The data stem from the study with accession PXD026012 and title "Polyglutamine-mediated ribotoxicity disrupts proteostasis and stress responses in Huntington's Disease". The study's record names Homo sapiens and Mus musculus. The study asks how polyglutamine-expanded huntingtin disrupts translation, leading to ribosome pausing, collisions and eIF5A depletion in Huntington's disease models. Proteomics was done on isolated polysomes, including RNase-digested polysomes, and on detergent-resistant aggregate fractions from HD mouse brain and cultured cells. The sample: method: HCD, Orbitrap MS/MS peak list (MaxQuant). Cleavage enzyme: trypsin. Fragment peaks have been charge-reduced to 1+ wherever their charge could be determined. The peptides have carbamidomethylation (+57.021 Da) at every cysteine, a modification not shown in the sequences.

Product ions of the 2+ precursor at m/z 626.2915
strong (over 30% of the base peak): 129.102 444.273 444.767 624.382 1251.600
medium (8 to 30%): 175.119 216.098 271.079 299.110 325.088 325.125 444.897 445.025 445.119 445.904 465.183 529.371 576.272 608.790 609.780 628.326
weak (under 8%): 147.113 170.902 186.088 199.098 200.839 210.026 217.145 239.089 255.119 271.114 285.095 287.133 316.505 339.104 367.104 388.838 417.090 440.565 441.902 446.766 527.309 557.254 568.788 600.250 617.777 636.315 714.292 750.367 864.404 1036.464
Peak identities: 175.119 (y1), 216.098 (b2), 287.133 (b3), 617.777 (parent-NH3++), 636.315 (y5), 750.367 (y6), 864.404 (y7), 1036.464 (y9)
Peptide call: TNATNNM(ox)NLSR
Assignment confidence: 90%
Elemental formula: C47H82N18O20S; Monoisotopic mass: 1250.5673 Da; Precursor error: +0.9 ppm; Share of listed intensity explained: 11%; Bond coverage: 6 of 10; Neutral mass: 1250.568 Da; Order not shown by the fragments: T1-N2, M7-S10